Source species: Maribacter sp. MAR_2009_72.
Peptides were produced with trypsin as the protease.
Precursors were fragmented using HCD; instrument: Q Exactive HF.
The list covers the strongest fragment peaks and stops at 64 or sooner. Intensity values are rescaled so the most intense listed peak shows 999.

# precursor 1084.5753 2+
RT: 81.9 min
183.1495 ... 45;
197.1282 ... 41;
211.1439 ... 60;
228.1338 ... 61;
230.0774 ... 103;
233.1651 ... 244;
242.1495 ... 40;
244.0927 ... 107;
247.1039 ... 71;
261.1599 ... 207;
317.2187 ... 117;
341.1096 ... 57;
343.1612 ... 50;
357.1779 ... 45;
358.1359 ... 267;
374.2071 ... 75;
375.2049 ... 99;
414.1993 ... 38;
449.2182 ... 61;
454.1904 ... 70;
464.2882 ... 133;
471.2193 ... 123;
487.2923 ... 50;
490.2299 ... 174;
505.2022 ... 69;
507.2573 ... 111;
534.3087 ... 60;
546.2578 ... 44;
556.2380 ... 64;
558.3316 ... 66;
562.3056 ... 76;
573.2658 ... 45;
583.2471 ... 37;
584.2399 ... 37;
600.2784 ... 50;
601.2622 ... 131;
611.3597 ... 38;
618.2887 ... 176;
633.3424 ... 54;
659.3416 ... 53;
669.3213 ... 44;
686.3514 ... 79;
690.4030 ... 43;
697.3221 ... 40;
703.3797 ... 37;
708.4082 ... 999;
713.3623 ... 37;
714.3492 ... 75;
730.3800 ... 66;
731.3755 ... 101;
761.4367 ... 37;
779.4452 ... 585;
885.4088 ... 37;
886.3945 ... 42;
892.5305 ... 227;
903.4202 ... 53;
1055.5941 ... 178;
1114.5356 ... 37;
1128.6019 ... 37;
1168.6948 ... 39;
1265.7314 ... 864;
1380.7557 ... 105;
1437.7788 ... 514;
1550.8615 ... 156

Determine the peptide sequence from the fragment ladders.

The precursor appears at m/z 1084.5753 with charge 2+; its neutral mass is 2167.136 Da.

y ladder from the C-terminus, baseline water + proton = 19.018:
y? 317.2187: +298.2009 = residues not identified by this step
y? 464.2882: +147.0695 = F
y? 611.3597: +147.0715 = F
y? 708.4082: +97.0485 = P
y? 779.4452: +71.0370 = A
y? 892.5305: +113.0853 = L/I
y? 1055.5941: +163.0636 = Y
y? 1265.7314: +210.1373 = tentatively L/I + P, order unknown
y? 1380.7557: +115.0243 = D
y? 1437.7788: +57.0231 = G
y? 1550.8615: +113.0827 = L/I
What remains between the final y ion and the whole peptide (MH+)? 617.28 = residues not identified by this step

b series, read from the N-terminus, starting from a proton (1.007):
b2 261.1599: +260.1526 = tentatively F + L/I, order unknown
b3 375.2049: +114.0450 = N
b4 490.2299: +115.0250 = D
b5 618.2887: +128.0588 = Q
b6 731.3755: +113.0868 = L/I
b8 903.4202: +172.0447 = tentatively D + G, order unknown

So far the sequence reads {260.1526}NDQLGD{210.1373}YLAPFF{298.2009}, with masses in place of the unread parts. Mass does not tell L from I, so L stands for either.

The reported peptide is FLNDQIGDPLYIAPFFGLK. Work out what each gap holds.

- FL: calculated 260.152, observed 260.1526
- PL: calculated 210.137, observed 210.1373
- GLK: calculated 298.200, observed 298.2009
The whole peptide comes to 2167.135 Da, against 2167.136 measured.

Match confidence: high, 99%
Fragment annotation: internal PL-CO (183.1495), internal PL (211.1439), internal LN (228.1338), internal ND (230.0774), a2 (233.1651), internal QI (242.1495), internal DQ (244.0927), b2 (261.1599), y3 (317.2187), internal LND (343.1612), internal DQI (357.1779), internal NDQ (358.1359), internal PLY (374.2071), b3 (375.2049), internal DQIG (414.1993), internal PFFG (449.2182), y4 (464.2882), internal LNDQ (471.2193), internal PLYI (487.2923), b4 (490.2299), internal PLYIA (558.3316), internal PFFGL (562.3056), b5-H2O (600.2784), b5-NH3 (601.2622), y5 (611.3597), b5 (618.2887), a6 (703.3797), y6 (708.4082), b6-H2O (713.3623), b6-NH3 (714.3492), b6 (731.3755), y7 (779.4452), b8-H2O (885.4088), b8-NH3 (886.3945), y8 (892.5305), b8 (903.4202), y9 (1055.5941), y11 (1265.7314), y12 (1380.7557), y13 (1437.7788), y14 (1550.8615)